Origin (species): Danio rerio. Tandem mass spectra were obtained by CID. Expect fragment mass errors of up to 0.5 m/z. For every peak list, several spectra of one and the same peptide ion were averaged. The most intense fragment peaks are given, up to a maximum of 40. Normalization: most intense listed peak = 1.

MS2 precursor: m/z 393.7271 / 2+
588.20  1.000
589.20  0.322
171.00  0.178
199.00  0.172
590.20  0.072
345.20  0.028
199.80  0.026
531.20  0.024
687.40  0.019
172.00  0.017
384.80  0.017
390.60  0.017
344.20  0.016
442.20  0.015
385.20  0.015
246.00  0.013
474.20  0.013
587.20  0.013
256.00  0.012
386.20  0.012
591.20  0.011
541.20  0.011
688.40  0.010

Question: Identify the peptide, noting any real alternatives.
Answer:
  VVGGEVAR	0.99

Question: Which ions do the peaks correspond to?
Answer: 345.20 [y3] | 531.20 [y5] | 588.20 [y6] | 199.00 [b2] | 171.00 [a2] | 589.20 [y6 isotope]